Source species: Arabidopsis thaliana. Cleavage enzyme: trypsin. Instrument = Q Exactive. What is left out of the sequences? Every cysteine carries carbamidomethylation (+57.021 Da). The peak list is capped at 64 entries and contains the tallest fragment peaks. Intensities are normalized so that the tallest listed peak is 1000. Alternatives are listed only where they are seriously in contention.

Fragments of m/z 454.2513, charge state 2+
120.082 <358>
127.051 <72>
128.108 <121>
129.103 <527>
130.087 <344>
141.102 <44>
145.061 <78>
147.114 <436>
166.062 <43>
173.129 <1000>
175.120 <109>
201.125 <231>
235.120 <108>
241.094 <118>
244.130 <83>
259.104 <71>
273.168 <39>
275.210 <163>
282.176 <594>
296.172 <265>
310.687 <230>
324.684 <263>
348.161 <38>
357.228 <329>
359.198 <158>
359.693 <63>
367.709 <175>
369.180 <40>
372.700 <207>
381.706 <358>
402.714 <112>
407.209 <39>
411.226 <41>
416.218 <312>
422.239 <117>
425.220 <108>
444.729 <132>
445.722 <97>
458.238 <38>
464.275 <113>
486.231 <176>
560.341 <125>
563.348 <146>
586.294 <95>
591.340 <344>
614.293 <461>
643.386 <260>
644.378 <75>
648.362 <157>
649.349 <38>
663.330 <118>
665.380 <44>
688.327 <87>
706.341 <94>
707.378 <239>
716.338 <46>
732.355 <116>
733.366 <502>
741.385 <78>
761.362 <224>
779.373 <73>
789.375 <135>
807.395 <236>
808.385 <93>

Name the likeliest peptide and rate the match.
SIM(ox)AVDKK, 0.95

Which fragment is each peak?
- y1, 147.11
- y2, 275.21
- y5, 560.34
- y6, 707.38
- b2, 201.13
- b3, 348.16
- y1-18, 129.10
- y1-17, 130.09
- y6-64, 643.39
- a2, 173.13